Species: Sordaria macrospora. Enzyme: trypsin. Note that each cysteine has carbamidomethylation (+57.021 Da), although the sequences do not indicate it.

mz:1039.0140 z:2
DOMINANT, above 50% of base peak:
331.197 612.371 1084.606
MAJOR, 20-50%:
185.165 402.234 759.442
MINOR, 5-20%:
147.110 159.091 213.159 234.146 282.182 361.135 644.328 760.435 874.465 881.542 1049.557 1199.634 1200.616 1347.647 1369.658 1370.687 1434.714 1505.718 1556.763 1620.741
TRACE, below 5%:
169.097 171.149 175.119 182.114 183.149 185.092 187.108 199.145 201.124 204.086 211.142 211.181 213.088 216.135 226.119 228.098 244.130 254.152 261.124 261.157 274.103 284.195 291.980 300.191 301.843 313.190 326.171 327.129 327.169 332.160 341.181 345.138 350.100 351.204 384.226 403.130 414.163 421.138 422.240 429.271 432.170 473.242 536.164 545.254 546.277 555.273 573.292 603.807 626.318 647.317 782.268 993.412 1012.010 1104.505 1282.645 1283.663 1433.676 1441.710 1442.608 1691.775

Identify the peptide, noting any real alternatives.
IVSSADASM(ox)DPIDFPIAPSK
Posterior probability: 99%

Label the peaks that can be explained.
y1 147.110 | internal AP 169.097 | internal PI-28 183.149 | internal PS 185.092 | a2 185.165 | internal VS 187.108 | internal PI 211.142 | internal DP 213.088 | b2 213.159 | y2-18 216.135 | y2 234.146 | internal SAD 274.103 | b3-18 282.182 | b3 300.191 | y3-18 313.190 | internal DPI 326.171 | y3 331.197 | internal SADA 345.138 | internal SM(ox)D 350.100 | internal SSAD 361.135 | y4-18 384.226 | y4 402.234 | internal DASM(ox) 421.138 | internal PIDF 473.242 | b6-18 555.273 | b6 573.292 | y6 612.371 | b7-18 626.318 | b7 644.328 | y7 759.442 | y8 874.465 | b10 993.412 | y10 1084.606 | y11 1199.634 | y13 1433.676

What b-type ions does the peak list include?
b2, b3, b6, b7 and b10.

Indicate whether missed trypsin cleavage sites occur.
Count: 0.

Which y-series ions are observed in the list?
y1, y2, y3, y4, y6, y7, y8, y10, y11 and y13.

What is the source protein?
acetyl-CoA C-acetyltransferase (SMACR_04779, A0A8S9A127), residues 312 to 331.